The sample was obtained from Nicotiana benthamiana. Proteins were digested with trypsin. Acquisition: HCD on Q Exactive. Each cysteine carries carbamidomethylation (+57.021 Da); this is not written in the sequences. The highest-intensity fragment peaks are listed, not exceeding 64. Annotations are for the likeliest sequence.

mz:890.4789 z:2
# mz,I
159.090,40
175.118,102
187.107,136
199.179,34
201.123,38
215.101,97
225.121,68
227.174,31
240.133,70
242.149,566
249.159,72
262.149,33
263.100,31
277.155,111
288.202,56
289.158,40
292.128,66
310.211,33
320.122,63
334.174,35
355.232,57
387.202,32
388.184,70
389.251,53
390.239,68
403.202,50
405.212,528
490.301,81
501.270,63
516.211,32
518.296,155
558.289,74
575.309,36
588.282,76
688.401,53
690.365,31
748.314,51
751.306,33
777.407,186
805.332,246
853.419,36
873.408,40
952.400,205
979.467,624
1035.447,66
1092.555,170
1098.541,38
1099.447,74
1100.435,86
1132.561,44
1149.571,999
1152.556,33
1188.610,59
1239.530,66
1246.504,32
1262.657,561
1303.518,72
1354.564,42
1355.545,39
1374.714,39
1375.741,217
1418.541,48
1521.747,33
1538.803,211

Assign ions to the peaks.
y1 +R at 175.118 | y2 +L at 288.202 | y3 +T at 389.251 | y7 at 777.407 | y9 +SD at 979.467 | y10 +I at 1092.555 | y11 +G at 1149.571 | y13 +LL at 1375.741 | y14 +Y at 1538.803 | b2 +LQ at 242.149 | b3 +Y at 405.212 | b4 +L at 518.296 | b6 +LG at 688.401 | b12 at 1262.657 | b2-NH3 at 225.121 | b3-H2O at 387.202 | b3-NH3 at 388.184 | b4-NH3 at 501.270 | a4 at 490.301 | int. LL-CO at 199.179 | int. IS at 201.123 | int. LL at 227.174 | int. YL-CO at 249.159 | int. YL at 277.155 | int. QY at 292.128 | int. YLL at 390.239

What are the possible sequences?
LQYLLGISDSTAETLR
Est. probability: 0.99

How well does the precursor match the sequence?
m/z calculated: 890.4780. Resulting error: +1.0 ppm.

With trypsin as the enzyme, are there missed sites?
No.

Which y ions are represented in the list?
y1, y2, y3, y7, y9, y10, y11, y13 and y14.

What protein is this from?
Protein TIC110, chloroplastic-like (LOC104238362, A0A1U7XJE8, Nicotiana sylvestris), residues 184 to 199; number of other genes with the same peptide: 2.